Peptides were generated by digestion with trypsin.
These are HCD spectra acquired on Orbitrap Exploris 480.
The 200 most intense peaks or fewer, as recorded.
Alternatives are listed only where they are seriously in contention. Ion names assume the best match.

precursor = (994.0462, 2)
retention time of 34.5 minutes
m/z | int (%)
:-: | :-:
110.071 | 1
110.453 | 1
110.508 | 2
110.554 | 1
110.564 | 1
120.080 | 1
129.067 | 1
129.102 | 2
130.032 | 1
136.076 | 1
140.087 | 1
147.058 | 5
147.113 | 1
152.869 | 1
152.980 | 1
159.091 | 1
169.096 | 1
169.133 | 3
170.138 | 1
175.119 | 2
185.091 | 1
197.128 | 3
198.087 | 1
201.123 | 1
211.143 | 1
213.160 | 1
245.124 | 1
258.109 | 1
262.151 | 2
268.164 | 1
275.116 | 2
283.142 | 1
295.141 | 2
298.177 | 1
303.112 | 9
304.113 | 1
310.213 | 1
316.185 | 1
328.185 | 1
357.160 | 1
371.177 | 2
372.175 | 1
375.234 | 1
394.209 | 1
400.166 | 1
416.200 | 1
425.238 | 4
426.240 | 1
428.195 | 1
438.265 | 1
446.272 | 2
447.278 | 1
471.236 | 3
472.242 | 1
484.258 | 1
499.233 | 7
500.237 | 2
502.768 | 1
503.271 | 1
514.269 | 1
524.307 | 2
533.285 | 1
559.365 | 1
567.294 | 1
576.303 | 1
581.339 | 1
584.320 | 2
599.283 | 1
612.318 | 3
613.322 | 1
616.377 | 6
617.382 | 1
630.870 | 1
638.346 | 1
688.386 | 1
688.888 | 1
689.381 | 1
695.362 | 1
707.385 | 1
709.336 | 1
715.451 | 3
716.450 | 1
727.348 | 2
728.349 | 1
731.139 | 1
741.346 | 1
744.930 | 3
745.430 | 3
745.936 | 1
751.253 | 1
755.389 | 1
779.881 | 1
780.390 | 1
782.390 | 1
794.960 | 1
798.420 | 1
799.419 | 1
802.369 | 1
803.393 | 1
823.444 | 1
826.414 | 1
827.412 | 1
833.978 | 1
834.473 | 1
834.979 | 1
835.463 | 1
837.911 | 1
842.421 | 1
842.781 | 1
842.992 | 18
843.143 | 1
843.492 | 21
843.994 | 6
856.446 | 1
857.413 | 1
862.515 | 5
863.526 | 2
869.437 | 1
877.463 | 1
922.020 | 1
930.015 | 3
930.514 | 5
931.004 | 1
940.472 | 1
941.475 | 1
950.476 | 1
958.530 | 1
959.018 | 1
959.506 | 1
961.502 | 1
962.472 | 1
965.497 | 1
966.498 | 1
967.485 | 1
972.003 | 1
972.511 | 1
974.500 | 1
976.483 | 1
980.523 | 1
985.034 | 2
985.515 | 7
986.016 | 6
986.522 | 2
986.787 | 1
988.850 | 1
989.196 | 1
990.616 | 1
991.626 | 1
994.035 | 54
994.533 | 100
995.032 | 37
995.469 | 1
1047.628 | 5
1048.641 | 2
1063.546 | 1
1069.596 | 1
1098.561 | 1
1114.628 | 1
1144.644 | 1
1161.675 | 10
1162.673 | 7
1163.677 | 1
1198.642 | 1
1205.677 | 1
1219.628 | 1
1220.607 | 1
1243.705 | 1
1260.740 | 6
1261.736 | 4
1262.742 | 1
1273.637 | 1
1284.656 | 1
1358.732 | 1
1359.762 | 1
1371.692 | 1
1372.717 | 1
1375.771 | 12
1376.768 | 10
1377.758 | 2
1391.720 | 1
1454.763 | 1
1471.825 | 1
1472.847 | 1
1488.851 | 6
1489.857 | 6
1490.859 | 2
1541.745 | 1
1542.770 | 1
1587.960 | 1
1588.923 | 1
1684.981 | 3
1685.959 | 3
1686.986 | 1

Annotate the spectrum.
120.080 -> immonium F; 129.067 -> b2; 169.133 -> internal PV-28; 170.138 -> internal PV-28 M+1; 175.119 -> y1; 197.128 -> internal PV; 201.123 -> internal LS; 213.160 -> internal VI; 245.124 -> y2-17; 262.151 -> y2; 275.116 -> a3; 303.112 -> b3; 304.113 -> b3 M+1; 310.213 -> internal PVI; 328.185 -> internal VID; 371.177 -> internal C[+71.0371]PV; 375.234 -> y3; 400.166 -> b4; 425.238 -> internal PVID; 426.240 -> internal PVID M+1; 428.195 -> internal GC[+71.0371]PV; 446.272 -> y4; 447.278 -> y4 M+1; 471.236 -> a5; 472.242 -> a5 M+1; 484.258 -> internal C[+71.0371]PVI; 499.233 -> b5; 500.237 -> b5 M+1; 524.307 -> internal PVIDV; 581.339 -> y11(2+); 584.320 -> a6; 612.318 -> b6; 613.322 -> b6 M+1; 616.377 -> y6; 617.382 -> y6 M+1; 630.870 -> y12(2+); 688.386 -> y13(2+); 688.888 -> y13(2+) M+1; 709.336 -> b7-18; 715.451 -> y7; 716.450 -> y7 M+1; 727.348 -> b7; 728.349 -> b7 M+1; 744.930 -> y14(2+); 745.430 -> y14(2+) M+1; 745.936 -> y14(2+) M+2; 798.420 -> b16-17(2+); 826.414 -> b8; 827.412 -> b8 M+1; 833.978 -> y16-18(2+); 834.473 -> y16-17(2+); 834.979 -> y16-17(2+) M+1; 842.992 -> y16(2+); 843.492 -> y16(2+) M+1; 843.994 -> y16(2+) M+2; 862.515 -> y8; 863.526 -> y8 M+1; 930.015 -> y17(2+); 930.514 -> y17(2+) M+1; 958.530 -> y18(2+); 985.034 -> precursor-18(2+); 990.616 -> y9; 1047.628 -> y10; 1144.644 -> y11-17; 1161.675 -> y11; 1162.673 -> y11 M+1; 1163.677 -> y11 M+2; 1243.705 -> y12-17; 1260.740 -> y12; 1261.736 -> y12 M+1; 1262.742 -> y12 M+2; 1358.732 -> y13-17; 1375.771 -> y13; 1376.768 -> y13 M+1; 1471.825 -> y14-17; 1488.851 -> y14; 1489.857 -> y14 M+1; 1490.859 -> y14 M+2; 1684.981 -> y16

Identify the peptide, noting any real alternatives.
AGC[+71.0371]PVIDVNGKFVGLALSR
Match confidence: 90%
Also possible: none close

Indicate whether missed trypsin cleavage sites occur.
1 (after K11).

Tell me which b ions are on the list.
b2, b3, b4, b5, b6, b7 and b8.

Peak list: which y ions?
y1, y2, y3, y4, y6, y7, y8, y9, y10, y11, y12, y13, y14, y16, y17 and y18.